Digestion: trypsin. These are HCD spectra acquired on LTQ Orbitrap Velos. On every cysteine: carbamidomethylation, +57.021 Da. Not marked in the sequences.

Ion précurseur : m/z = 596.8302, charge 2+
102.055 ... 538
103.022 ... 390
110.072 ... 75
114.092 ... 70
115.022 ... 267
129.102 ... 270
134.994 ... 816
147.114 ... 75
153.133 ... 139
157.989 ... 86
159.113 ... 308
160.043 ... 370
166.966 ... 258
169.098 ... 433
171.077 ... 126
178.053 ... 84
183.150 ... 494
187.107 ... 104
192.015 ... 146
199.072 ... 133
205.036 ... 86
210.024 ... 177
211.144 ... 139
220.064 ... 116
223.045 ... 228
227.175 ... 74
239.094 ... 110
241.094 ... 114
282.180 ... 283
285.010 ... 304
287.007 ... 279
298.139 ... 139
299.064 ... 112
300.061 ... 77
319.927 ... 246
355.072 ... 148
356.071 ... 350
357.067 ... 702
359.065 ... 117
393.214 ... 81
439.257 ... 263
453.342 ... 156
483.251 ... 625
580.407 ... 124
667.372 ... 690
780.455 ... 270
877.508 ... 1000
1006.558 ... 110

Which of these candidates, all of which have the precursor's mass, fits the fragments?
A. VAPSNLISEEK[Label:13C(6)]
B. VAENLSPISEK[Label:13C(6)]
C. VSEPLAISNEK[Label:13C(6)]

C.

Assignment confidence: very high, 99%
Peak labels:
m/z 153.13: y1
m/z 483.25: y4
m/z 667.37: y6
m/z 780.46: y7
m/z 877.51: y8
m/z 439.26: y8^2+
m/z 1006.56: y9
m/z 187.11: b2
m/z 169.10: b2-18
m/z 298.14: b3-18
m/z 159.11: a2
m/z 282.18: internal PLA
m/z 102.06: immonium E